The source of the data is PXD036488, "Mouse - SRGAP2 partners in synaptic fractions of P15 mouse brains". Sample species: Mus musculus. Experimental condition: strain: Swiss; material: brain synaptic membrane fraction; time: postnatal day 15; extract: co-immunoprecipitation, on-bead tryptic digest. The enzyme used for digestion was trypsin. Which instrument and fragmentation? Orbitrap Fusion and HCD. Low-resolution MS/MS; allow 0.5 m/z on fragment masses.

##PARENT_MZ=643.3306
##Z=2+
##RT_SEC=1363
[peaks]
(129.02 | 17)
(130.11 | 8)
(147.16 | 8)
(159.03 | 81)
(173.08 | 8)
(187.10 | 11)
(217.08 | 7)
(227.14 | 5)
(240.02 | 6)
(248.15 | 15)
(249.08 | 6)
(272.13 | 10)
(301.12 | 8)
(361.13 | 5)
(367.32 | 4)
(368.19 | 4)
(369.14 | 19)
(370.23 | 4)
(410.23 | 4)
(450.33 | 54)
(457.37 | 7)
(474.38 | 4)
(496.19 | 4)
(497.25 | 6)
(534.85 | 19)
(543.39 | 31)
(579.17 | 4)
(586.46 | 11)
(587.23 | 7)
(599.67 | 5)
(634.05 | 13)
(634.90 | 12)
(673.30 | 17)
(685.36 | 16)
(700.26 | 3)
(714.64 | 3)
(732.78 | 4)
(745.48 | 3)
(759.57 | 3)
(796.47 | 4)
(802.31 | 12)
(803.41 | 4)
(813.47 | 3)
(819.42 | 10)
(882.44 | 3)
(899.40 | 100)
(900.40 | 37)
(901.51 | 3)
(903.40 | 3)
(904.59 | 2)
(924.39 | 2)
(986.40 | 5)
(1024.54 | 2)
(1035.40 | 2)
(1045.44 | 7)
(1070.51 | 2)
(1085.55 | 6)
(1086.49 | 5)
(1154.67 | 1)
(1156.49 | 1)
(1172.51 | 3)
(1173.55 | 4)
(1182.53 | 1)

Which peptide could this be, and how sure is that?
LSWPESEGKPR
Confidence: secure, 99%
Alternative assignments: none in contention

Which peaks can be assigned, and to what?
159.03 -> W immonium; 173.08 -> a2; 272.13 -> y2; 369.14 -> b3-H2O; 370.23 -> b3-H2O 13C; 450.33 -> y8++; 457.37 -> y4; 543.39 -> y9++; 586.46 -> y5 or y10++; 634.05 -> precursor-H2O++; 673.30 -> y6; 700.26 -> b6; 802.31 -> y7; 803.41 -> y7 13C; 882.44 -> y8-NH3; 899.40 -> y8; 900.40 -> y8 13C; 986.40 -> a9; 1085.55 -> y9; 1172.51 -> y10

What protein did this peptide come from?
Arf-GAP with GTPase, ANK repeat and PH domain-containing protein 2 (Agap2, Q3UHD9), residues 210 to 220.

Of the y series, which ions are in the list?
y2, y4, y6, y7, y8, y9 and y10.

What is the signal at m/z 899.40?
Identity of m/z 899.40: y8 - the last 8 residues (PESEGKPR), charge 1+.

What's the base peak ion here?
At m/z 899.40 the ion is y8, which denotes the last 8 residues (PESEGKPR), charge 1+.